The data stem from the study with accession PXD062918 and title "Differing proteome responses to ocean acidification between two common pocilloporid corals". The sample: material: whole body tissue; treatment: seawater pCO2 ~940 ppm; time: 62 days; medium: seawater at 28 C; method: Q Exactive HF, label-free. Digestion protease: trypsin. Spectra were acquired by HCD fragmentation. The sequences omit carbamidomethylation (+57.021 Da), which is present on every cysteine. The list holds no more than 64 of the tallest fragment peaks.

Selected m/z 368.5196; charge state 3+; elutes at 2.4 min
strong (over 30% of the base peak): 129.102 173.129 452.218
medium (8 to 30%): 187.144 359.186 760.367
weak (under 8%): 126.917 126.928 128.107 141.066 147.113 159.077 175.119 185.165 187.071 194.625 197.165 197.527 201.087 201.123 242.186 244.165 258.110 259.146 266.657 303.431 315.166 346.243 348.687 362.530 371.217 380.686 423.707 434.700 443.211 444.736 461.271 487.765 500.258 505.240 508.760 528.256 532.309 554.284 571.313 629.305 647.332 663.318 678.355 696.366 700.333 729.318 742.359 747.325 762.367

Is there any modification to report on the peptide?
The answer is no.

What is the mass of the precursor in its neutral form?
Applying (m/z − 1.00728) × 3 yields 1102.537 Da.

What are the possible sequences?
SLGEAEEGRR
Estimated probability: 99%

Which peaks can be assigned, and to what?
- y1 +R, 175.119
- y3++ +GR, 194.625
- y4++ +E, 259.146
- y6++ +AE, 359.186
- y7++ +E, 423.707
- y8++ +G, 452.218
- y9++ +L, 508.760
- b2 +SL, 201.123
- y3-NH3, 371.217
- y4-NH3, 500.258
- y5-NH3, 629.305
- y6-NH3, 700.333
- y8-H2O++, 443.211
- a2, 173.129
- int. GE-CO, 159.077
- int. GE, 187.071
- int. EA, 201.087
- int. GEA, 258.110